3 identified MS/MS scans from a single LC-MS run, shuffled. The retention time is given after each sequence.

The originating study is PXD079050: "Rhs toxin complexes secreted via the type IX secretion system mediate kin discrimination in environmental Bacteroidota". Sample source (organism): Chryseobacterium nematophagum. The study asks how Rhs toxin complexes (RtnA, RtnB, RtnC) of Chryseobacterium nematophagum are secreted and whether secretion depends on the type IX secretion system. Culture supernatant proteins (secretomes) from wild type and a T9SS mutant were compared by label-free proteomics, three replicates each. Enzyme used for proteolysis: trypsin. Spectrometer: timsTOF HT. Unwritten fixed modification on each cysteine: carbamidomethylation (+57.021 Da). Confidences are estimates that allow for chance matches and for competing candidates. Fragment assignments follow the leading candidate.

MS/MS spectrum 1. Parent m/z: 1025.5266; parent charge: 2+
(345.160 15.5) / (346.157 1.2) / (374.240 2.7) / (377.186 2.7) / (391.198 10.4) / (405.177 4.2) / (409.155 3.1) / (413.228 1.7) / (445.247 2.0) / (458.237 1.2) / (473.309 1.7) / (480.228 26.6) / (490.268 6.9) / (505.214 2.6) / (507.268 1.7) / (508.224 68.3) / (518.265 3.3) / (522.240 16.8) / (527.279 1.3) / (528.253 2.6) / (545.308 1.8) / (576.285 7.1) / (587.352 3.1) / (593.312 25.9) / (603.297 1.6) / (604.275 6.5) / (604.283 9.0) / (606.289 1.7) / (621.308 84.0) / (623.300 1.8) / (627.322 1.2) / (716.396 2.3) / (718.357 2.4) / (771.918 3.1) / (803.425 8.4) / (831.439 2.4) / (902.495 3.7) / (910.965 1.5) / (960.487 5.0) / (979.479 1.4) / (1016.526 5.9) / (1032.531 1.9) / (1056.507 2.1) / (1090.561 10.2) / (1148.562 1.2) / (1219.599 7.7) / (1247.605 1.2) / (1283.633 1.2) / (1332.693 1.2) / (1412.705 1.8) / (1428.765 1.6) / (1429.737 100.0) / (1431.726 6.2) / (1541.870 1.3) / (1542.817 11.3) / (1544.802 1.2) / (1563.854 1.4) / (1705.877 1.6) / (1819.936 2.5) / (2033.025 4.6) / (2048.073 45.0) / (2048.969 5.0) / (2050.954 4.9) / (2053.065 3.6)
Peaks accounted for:
* 374.240 = y3
* 473.309 = y4
* 587.352 = y5
* 716.396 = y6
* 803.425 = y7
* 902.495 = y8
* 1090.561 = y10
* 1219.599 = y11
* 1332.693 = y12
* 1429.737 = y13
* 1542.817 = y14
* 771.918 = y14^2
* 1705.877 = y15
* 1819.936 = y16
* 345.160 = b3
* 508.224 = b4
* 621.308 = b5
* 718.357 = b6
* 831.439 = b7
* 960.487 = b8
* 1148.562 = b10
* 1247.605 = b11
* 1412.705 = y13-17
* 603.297 = b5-18
* 604.283 = b5-17
* 480.228 = a4
* 593.312 = a5
* 1016.526 = p-18^2
* 377.186 = internal VNY
* 391.198 = internal NYI
* 490.268 = internal VNYI
* 528.253 = internal PIEGM
* 627.322 = internal PIEGMV
Candidates, best first:
* MVNYIPIEGMVSQ[+0.9840]NVLNK, 95%
Recorded at 56.1 min

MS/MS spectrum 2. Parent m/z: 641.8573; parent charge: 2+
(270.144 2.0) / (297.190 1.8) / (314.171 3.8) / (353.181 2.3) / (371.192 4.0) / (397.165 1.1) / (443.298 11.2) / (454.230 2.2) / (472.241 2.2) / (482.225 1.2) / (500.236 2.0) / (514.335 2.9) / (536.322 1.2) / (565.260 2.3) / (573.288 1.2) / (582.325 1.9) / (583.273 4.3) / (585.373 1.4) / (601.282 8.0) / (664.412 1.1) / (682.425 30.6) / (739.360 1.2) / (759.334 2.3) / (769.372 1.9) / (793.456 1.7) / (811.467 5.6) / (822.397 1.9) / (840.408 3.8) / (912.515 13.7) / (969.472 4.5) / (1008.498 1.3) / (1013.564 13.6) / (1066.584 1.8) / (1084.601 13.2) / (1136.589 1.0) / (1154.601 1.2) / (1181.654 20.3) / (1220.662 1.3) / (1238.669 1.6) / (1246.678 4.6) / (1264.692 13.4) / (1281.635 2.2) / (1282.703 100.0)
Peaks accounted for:
* 443.298 = y4
* 514.335 = y5
* 585.373 = y6
* 682.425 = y7
* 811.467 = y8
* 912.515 = y9
* 1013.564 = y10
* 1084.601 = y11
* 1181.654 = y12
* 270.144 = b3
* 371.192 = b4
* 472.241 = b5
* 601.282 = b6
* 769.372 = b8
* 840.408 = b9
* 1008.498 = b11
* 1136.589 = b12
* 793.456 = y8-18
* 1066.584 = y11-18
* 582.325 = y12-18^2
* 353.181 = b4-18
* 454.230 = b5-18
* 583.273 = b6-18
* 822.397 = b9-18
* 573.288 = a6
* 1282.703 = p
* 297.190 = internal PAK
* 500.236 = internal PATTE
* 536.322 = internal PAAPAK
Candidates, best first:
* TPATTEPAAPAKK, 99%
Recorded at 22.9 min

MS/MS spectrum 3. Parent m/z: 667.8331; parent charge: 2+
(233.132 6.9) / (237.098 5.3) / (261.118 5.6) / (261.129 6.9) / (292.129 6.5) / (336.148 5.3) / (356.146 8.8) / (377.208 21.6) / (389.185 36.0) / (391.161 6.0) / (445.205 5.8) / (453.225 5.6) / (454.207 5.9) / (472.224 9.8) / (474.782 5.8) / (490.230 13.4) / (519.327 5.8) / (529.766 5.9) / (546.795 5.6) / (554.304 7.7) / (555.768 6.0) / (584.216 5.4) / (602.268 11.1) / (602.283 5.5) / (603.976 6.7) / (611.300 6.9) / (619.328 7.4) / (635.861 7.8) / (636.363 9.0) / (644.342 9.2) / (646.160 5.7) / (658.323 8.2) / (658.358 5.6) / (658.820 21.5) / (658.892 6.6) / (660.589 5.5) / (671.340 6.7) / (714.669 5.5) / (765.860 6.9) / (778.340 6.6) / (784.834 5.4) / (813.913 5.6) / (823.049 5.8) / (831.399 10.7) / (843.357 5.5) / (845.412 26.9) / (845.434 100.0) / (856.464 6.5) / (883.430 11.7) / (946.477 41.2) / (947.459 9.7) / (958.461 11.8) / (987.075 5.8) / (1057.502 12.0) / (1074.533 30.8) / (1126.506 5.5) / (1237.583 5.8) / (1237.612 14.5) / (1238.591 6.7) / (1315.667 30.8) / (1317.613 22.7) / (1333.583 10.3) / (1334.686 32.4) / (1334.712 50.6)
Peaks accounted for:
* 377.208 = y3
* 619.328 = y5
* 845.434 = y7
* 946.477 = y8
* 1074.533 = y9
* 1237.583 = y10
* 261.118 = b2
* 389.185 = b3
* 490.230 = b4
* 958.461 = b8
* 1057.502 = y9-17
* 472.224 = b4-18
* 233.132 = a2
* 658.820 = p-18^2
* 292.129 = internal YQ
* 356.146 = internal PEE
* 1238.591 = y10+i
Candidates, best first:
* PYQTPEEITEK, 99%
Recorded at 35.3 min